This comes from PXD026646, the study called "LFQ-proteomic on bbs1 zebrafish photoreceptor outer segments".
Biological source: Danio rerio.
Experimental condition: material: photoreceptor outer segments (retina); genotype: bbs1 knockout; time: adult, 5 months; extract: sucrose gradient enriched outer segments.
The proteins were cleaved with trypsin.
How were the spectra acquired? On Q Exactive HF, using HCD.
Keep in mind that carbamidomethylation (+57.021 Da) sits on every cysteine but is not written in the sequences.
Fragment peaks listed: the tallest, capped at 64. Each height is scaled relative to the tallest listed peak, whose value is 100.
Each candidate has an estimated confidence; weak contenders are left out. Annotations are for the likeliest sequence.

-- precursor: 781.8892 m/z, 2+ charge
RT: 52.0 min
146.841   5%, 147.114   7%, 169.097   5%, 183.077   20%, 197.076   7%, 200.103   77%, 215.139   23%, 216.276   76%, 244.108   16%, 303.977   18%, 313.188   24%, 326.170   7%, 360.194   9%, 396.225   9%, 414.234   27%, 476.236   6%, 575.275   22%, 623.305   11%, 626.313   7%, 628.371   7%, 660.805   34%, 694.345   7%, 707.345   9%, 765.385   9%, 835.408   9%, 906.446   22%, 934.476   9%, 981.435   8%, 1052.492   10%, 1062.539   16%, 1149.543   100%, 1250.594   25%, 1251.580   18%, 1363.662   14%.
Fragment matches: 147.11 is y1; 476.24 is y4; 623.31 is y5; 694.35 is y6; 765.39 is y7; 1052.49 is y10; 1149.54 is y11; 575.28 is y11++; 1250.59 is y12; 1363.66 is y13; 200.10 is b2; 313.19 is b3; 414.23 is b4; 183.08 is b2-NH3; 396.23 is b4-H2O; 169.10 is int(PA); 215.14 is int(LT)
Matches:
* AQLTPAESAAFAEEK - very strong
PTMs: none
Chemical formula: C68H107N17O25
Calculated mass: 1561.7624 Da
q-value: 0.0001
Protein match: Transcription factor A, mitochondrial (tfam, Q08BL2)
Position in protein: 116-130
Species: Danio rerio
Order not shown by the fragments: A1-Q2, A6-S8, A12-E14